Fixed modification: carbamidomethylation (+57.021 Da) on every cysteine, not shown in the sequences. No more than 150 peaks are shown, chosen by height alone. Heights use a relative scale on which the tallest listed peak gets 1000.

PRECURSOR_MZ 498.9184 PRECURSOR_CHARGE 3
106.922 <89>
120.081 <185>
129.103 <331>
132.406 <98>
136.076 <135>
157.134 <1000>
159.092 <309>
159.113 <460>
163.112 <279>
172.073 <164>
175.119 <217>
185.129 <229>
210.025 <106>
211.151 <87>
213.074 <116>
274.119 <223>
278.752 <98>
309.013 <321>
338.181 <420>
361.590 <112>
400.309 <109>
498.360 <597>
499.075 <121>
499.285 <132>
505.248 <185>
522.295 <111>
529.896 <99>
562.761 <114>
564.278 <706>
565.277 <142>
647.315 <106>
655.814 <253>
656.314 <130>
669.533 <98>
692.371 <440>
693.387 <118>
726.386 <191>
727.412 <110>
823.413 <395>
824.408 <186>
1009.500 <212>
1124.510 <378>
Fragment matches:
  175.119 y1 +R
  338.181 y2 +Y
  564.278 y4 +PE
  692.371 y5 +K
  823.413 y6 +M
  1009.500 y7 +W
  505.248 y7^2
  1124.510 y8 +D
  562.761 y8^2
  655.814 y10^2 +SV
  185.129 b2 +AL
  157.134 a2
  136.076 imm(Y)
  159.092 imm(W)
  565.277 y4 isotope
  656.314 y10^2 isotope
Assignment: ALSVDWMKPEYR
How sure: 99%
Mods: none
Calculated mass: 1493.7337 Da
Precursor error: -0.2 ppm

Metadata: The proteins had been digested by trypsin. The measurements used Q Exactive as the mass spectrometer and HCD for fragmentation.